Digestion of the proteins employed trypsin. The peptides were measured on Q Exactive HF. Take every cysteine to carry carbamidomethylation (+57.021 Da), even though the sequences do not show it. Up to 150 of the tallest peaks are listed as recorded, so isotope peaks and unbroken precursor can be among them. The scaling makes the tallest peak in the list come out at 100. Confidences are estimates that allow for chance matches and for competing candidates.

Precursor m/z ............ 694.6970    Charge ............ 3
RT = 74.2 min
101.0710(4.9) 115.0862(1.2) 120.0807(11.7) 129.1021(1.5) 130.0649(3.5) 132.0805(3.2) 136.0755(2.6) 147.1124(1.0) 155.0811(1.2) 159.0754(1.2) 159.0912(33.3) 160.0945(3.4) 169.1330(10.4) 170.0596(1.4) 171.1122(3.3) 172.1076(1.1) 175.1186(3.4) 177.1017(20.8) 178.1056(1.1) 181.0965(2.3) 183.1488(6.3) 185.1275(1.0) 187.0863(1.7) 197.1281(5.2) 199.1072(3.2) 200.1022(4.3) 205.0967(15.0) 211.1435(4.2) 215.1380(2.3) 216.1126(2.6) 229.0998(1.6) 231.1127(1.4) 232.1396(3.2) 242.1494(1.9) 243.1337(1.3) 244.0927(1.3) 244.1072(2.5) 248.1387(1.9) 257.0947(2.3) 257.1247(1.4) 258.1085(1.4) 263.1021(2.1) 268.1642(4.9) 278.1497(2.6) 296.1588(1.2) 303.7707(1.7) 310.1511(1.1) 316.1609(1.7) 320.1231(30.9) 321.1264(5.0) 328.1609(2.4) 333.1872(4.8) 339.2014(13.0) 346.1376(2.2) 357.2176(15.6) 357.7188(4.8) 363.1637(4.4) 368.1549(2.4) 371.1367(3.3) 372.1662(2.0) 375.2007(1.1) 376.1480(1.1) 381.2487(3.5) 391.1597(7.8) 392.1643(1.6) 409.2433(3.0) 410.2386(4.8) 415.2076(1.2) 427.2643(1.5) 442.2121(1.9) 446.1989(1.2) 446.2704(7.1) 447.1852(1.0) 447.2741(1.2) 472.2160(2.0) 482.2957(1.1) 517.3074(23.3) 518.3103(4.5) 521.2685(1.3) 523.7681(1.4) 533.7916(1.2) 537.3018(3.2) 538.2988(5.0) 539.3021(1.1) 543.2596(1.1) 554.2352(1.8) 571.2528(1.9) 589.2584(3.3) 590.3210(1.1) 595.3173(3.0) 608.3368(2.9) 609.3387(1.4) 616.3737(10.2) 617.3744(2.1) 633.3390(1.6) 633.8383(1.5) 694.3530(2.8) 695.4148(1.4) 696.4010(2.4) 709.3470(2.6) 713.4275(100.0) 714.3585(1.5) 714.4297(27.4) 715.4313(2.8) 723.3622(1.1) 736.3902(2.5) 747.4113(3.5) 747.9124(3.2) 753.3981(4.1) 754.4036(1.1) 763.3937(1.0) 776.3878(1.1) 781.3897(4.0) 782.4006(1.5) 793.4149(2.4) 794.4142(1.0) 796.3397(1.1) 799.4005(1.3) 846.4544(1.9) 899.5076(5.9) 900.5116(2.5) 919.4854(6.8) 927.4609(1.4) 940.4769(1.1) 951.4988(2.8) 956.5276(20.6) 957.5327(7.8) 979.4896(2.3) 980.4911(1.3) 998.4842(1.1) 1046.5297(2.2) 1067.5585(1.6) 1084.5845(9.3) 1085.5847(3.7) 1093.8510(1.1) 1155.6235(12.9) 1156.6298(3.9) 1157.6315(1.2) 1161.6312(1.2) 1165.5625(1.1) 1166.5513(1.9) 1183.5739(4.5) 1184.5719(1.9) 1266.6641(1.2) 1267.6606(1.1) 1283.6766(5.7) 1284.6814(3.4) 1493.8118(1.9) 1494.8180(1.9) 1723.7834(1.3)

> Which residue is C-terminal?
R, that is, arginine.

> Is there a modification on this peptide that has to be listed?
Negative.

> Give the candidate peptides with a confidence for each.
#1 GFDAPTPIQAQGWPVALTGR, confident

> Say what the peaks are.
{"175.1186": "y(1)", "232.1396": "y(2)", "333.1872": "y(3)", "446.2704": "y(4)", "517.3074": "y(5)", "616.3737": "y(6)", "713.4275": "y(7)", "357.2176": "y(7)++", "899.5076": "y(8)", "956.5276": "y(9)", "1084.5845": "y(10)", "1155.6235": "y(11)", "1283.6766": "y(12)", "1493.8118": "y(14)", "747.4113": "y(14)++", "846.4544": "y(16)++", "205.0967": "b(2)", "320.1231": "b(3)", "391.1597": "b(4)", "589.2584": "b(6)", "799.4005": "b(8)", "927.4609": "b(9)", "998.4842": "b(10)", "1183.5739": "b(12)", "316.1609": "y(3)-NH3", "696.4010": "y(7)-NH3", "1067.5585": "y(10)-NH3", "533.7916": "y(10)-H2O++", "1266.6641": "y(12)-NH3", "633.3390": "y(12)-H2O++", "187.0863": "b(2)-H2O", "571.2528": "b(6)-H2O", "781.3897": "b(8)-H2O", "1165.5625": "b(12)-H2O", "1166.5513": "b(12)-NH3", "177.1017": "a(2)", "363.1637": "a(4)", "159.0754": "int(TG)", "169.1330": "int(PV-CO)", "171.1122": "int(VA)", "172.1076": "int(QA-CO)", "181.0965": "int(PT-H2O)", "183.1488": "int(PI-CO)", "185.1275": "int(AL)", "197.1281": "int(PV)", "199.1072": "int(PT)", "200.1022": "int(QA)", "211.1435": "int(PI)", "215.1380": "int(LT)", "216.1126": "int(GW-CO)", "242.1494": "int(IQ)", "244.1072": "int(GW)", "257.1247": "int(AQG)", "263.1021": "int(FD)", "268.1642": "int(PVA)", "278.1497": "int(PTP-H2O)", "296.1588": "int(PTP)", "328.1609": "int(QAQ)", "339.2014": "int(PIQ)", "372.1662": "int(QGW)", "381.2487": "int(PVAL)", "409.2433": "int(PTPI)", "410.2386": "int(PIQA)", "482.2957": "int(PVALT)", "537.3018": "int(PTPIQ)", "538.2988": "int(PIQAQ)", "595.3173": "int(PIQAQG)", "608.3368": "int(PTPIQA)", "101.0710": "imm. Q", "120.0807": "imm. F", "159.0912": "imm. W", "160.0945": "imm. W isotope", "178.1056": "a(2) isotope", "321.1264": "b(3) isotope", "357.7188": "y(7)++ isotope", "392.1643": "b(4) isotope", "447.2741": "y(4) isotope", "518.3103": "y(5) isotope", "539.3021": "int(PIQAQ) isotope", "609.3387": "int(PTPIQA) isotope", "617.3744": "y(6) isotope", "633.8383": "y(12)-H2O++ isotope", "714.4297": "y(7) isotope", "715.4313": "y(7) 2nd isotope", "747.9124": "y(14)++ isotope", "900.5116": "y(8) isotope", "957.5327": "y(9) isotope", "1085.5847": "y(10) isotope", "1156.6298": "y(11) isotope", "1157.6315": "y(11) 2nd isotope", "1184.5719": "b(12) isotope", "1267.6606": "y(12)-NH3 isotope", "1284.6814": "y(12) isotope", "1494.8180": "y(14) isotope"}